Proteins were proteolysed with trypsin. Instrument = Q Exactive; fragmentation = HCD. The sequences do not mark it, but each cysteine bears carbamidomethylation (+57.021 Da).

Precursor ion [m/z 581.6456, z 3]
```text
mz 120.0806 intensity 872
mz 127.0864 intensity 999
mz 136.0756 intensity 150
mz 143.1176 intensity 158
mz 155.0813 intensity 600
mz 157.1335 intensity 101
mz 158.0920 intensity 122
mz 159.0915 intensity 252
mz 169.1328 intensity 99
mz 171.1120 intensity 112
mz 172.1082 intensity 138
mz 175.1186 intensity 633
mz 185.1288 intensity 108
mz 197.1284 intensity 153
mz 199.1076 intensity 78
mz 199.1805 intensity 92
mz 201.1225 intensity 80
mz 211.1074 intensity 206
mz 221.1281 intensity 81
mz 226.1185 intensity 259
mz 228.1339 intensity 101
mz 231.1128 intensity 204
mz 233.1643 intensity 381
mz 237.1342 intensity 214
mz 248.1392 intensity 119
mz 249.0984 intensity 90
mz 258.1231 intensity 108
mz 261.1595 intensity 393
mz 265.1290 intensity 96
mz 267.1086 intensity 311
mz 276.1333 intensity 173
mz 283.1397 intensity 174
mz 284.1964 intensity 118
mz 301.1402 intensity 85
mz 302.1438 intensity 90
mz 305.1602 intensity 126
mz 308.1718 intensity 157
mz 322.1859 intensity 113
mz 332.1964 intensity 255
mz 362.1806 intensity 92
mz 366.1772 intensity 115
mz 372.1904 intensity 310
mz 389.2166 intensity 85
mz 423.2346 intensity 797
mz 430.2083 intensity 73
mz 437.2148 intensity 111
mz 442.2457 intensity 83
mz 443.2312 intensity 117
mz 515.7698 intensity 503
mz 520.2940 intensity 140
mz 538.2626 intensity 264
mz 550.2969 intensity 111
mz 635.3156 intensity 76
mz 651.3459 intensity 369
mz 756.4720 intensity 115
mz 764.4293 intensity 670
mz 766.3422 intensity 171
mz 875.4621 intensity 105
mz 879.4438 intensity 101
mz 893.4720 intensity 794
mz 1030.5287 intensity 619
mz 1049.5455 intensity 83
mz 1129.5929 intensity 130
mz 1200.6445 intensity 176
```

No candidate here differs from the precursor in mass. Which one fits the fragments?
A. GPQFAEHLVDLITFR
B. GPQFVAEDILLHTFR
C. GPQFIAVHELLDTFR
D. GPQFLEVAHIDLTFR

Choose C, GPQFIAVHELLDTFR. Number of matched b and y ions: 7 for A, 6 for B, 14 for C and 9 for D.

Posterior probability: 0.99
Peak annotations:
m/z 120.0806: imm(F)
m/z 127.0864: a2
m/z 143.1176: internal-AV-CO
m/z 155.0813: b2
m/z 157.1335: internal-IA-CO
m/z 158.0920: y1-NH3
m/z 171.1120: internal-AV
m/z 175.1186: y1
m/z 185.1288: internal-IA
m/z 226.1185: internal-PQ
m/z 233.1643: internal-FI-CO
m/z 237.1342: internal-VH
m/z 248.1392: internal-QF-CO
m/z 249.0984: internal-HE-H2O
m/z 261.1595: internal-FI
m/z 265.1290: b3-H2O
m/z 267.1086: internal-HE
m/z 276.1333: internal-QF
m/z 283.1397: b3
m/z 284.1964: internal-IAV
m/z 305.1602: y2-NH3
m/z 308.1718: internal-AVH
m/z 322.1859: y2
m/z 332.1964: internal-FIA
m/z 366.1772: internal-VHE
m/z 389.2166: internal-QFI
m/z 423.2346: y3
m/z 430.2083: b4
m/z 437.2148: internal-AVHE
m/z 515.7698: y8++
m/z 538.2626: y4
m/z 651.3459: y5
m/z 764.4293: y6
m/z 875.4621: y7-H2O
m/z 893.4720: y7
m/z 1030.5287: y8
m/z 1129.5929: y9
m/z 1200.6445: y10